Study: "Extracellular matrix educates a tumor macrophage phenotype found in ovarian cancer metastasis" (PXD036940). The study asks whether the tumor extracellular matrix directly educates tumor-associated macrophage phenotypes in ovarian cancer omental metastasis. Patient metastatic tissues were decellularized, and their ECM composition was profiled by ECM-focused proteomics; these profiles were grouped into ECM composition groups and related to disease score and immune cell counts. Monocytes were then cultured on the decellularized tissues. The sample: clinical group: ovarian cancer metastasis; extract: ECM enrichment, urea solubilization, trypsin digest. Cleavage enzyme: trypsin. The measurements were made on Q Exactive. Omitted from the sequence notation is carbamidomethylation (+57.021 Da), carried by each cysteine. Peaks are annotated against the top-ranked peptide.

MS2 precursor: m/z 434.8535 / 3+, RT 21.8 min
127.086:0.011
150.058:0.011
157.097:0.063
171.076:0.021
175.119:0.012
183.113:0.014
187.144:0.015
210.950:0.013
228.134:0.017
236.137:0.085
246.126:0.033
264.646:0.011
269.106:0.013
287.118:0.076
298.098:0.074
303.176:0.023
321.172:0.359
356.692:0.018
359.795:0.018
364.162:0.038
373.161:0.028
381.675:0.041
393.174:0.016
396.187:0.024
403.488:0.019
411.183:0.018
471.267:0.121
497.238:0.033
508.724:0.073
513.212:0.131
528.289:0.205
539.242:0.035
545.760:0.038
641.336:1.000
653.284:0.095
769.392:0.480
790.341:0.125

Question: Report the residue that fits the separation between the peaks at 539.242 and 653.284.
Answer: Gap: 114.042 | Match: asparagine (N) | Residue mass: 114.043

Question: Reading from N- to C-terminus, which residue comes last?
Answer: Methionine (M).

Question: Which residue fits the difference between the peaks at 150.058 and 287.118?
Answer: Gap: 137.060 | Match: histidine (H) | Residue mass: 137.059

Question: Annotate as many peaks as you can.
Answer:
150.058,y_1+
269.106,y_2-H2O+
287.118,y_2+
298.098,b_2+
393.174,b_3-H2O+
411.183,b_3+
508.724,b_8++
513.212,y_4+
539.242,b_4+
653.284,b_5+
790.341,b_6+

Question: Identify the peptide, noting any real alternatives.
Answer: HCLQNHPEHM
Posterior probability: 99%
Competing matches: none found

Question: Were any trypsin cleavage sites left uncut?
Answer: None.

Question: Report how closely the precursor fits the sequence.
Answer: Theoretical m/z = 434.8537, thus error = -0.5 ppm.

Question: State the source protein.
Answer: Glycerol-3-phosphate dehydrogenase [NAD(+)], cytoplasmic (GPD1, P21695), residues 340 to 349.